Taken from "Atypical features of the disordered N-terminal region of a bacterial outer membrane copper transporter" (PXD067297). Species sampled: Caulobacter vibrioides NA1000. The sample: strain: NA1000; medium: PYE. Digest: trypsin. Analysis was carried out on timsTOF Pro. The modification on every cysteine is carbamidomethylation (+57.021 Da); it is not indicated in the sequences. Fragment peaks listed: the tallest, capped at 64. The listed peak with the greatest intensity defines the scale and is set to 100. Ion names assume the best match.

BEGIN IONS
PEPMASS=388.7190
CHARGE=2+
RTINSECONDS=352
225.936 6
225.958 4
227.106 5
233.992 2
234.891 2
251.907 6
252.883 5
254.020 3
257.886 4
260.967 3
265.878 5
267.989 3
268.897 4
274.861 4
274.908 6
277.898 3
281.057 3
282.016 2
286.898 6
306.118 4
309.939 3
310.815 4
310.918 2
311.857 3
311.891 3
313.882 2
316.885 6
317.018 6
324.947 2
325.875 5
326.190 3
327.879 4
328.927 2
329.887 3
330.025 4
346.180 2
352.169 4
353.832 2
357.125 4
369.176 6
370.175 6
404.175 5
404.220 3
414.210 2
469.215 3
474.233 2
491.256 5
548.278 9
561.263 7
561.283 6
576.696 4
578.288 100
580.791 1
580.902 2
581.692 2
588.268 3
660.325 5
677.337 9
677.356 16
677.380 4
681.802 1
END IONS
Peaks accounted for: y3 404.220; y4 491.256; y5 578.288; y6 677.356; y4-NH3 474.233; y5-NH3 561.263; y6-NH3 660.325; internal SSQT 404.175
Peptide: VVSSQTR - 90%
Mods: none; Precursor error: +6.0 ppm; Taxon: Caulobacter vibrioides; Order taken from the database: Q5-R7